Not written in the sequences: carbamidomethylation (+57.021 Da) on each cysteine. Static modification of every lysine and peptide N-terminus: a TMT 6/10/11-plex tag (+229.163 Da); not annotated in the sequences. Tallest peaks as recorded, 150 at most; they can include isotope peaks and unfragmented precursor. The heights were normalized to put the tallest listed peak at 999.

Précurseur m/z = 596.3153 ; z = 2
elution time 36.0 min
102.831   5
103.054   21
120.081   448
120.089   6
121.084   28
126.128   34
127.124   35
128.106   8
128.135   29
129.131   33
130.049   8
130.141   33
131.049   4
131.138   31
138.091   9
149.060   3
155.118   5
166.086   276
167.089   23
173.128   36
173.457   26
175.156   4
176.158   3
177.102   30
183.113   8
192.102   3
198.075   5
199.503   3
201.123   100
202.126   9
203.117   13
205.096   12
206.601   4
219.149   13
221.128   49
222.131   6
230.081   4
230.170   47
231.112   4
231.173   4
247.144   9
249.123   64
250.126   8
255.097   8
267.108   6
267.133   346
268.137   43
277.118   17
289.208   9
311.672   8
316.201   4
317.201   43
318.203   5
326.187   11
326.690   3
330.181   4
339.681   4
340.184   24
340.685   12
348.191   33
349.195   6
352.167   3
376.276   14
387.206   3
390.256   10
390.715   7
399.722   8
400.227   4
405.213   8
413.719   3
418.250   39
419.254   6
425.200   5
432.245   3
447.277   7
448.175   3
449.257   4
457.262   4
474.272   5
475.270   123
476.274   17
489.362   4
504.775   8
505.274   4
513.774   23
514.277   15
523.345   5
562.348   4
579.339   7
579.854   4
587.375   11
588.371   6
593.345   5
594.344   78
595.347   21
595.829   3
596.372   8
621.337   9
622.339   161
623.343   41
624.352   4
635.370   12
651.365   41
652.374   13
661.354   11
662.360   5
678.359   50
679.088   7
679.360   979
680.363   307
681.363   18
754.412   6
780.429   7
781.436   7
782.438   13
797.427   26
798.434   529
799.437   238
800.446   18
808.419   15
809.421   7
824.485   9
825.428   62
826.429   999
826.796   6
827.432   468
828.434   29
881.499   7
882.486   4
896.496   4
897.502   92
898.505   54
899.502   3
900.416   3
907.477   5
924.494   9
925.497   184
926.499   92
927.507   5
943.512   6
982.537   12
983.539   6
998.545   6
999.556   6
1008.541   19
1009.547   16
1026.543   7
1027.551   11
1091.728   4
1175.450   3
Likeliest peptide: STGFGFVTF (0.99)
Formula: C55[13C]4H83N10[15N]O15; Monoisotopic mass: 1190.6175 Da; Mass error: -1.2 ppm; Cleavages seen: 8 of 8; Observed mass: 1190.616 Da
Ions assigned:
120.081  immonium F
121.084  immonium F isotope
126.128  tag reporter
127.124  tag reporter
128.135  tag reporter
129.131  tag reporter
130.141  tag reporter
131.138  tag reporter
166.086  y1
167.089  y1 isotope
173.128  internal VT-CO
177.102  internal GF-CO
183.113  internal VT-H2O
201.123  internal VT
202.126  internal VT isotope
205.096  internal GF
219.149  internal FV-CO
230.170  cleaved tag
231.173  cleaved tag isotope
247.144  internal FV
249.123  y2-H2O
250.126  y2-H2O isotope
267.133  y2
268.137  y2 isotope
289.208  a1
317.201  b1
318.203  b1 isotope
348.191  y3-H2O
349.195  y3-H2O isotope
352.167  internal FGF
390.256  a2
405.213  internal GFVT
418.250  b2
419.254  b2 isotope
447.277  a3
457.262  b3-H2O
475.270  b3
476.274  b3 isotope
594.344  a4
595.347  a4 isotope
622.339  b4
623.343  b4 isotope
624.352  b4 2nd isotope
651.365  a5
652.374  a5 isotope
661.354  b5-H2O
662.360  b5-H2O isotope
679.360  b5
680.363  b5 isotope
681.363  b5 2nd isotope
798.434  a6
799.437  a6 isotope
800.446  a6 2nd isotope
808.419  b6-H2O
809.421  b6-H2O isotope
826.429  b6
827.432  b6 isotope
828.434  b6 2nd isotope
897.502  a7
898.505  a7 isotope
899.502  a7 2nd isotope
925.497  b7
926.499  b7 isotope
927.507  b7 2nd isotope
998.545  a8
999.556  a8 isotope
1008.541  b8-H2O
1009.547  b8-H2O isotope
1026.543  b8

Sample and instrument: Taxonomy: Arabidopsis thaliana. The sample: material: seedling. The protease used was trypsin. The spectra come from Q Exactive, and fragmentation was by HCD.